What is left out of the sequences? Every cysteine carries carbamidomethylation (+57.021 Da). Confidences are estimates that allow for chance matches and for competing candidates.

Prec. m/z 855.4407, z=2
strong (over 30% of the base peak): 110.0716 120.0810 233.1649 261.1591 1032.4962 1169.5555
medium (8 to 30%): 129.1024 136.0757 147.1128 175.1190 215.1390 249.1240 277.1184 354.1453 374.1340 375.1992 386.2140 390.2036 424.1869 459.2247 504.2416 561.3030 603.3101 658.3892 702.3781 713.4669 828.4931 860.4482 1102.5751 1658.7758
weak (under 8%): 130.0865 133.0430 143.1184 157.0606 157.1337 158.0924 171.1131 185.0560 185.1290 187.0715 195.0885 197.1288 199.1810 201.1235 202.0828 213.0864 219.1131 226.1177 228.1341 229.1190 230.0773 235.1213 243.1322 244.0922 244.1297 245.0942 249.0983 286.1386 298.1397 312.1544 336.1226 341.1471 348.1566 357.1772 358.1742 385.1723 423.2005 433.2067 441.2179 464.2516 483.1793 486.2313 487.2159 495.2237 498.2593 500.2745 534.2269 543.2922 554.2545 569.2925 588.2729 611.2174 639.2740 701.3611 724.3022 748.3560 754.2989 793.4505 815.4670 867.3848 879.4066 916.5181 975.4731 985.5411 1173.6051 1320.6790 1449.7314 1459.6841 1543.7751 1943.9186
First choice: IFEFAGETIVVENNK
Confidence: firm, 99%
Calculated mass: 1708.8672 Da
Intensity explained: 38%
Ion assignments: 147.1128 (y1+ +K), 375.1992 (y3+ +NN), 504.2416 (y4+ +E), 603.3101 (y5+ +V), 702.3781 (y6+ +V), 815.4670 (y7+ +I), 916.5181 (y8+ +T), 1102.5751 (y10+ +GE), 1173.6051 (y11+ +A), 1320.6790 (y12+ +F), 261.1591 (b2+ +IF), 390.2036 (b3+ +E), 1449.7314 (b13+), 129.1024 (y1-H2O+), 130.0865 (y1-NH3+), 244.1297 (y2-NH3+), 358.1742 (y3-NH3+), 486.2313 (y4-H2O+), 487.2159 (y4-NH3+), 233.1649 (a2+), 348.1566 (int(EFA)), 424.1869 (int(FEF)), 495.2237 (int(FEFA)), 120.0810 (F immonium)

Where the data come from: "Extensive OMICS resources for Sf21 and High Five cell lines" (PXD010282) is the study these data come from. The study covers Spodoptera frugiperda and Trichoplusia ni. Conditions of this sample: strain: Sf21; material: cells; extract: tryptic peptides, high pH reversed-phase prefractionated; method: MaxQuant Andromeda peak list, HCD FTMS. Digested with trypsin. Peaks come from MaxQuant's processed lists, in which most multiply charged fragments are given as 1+.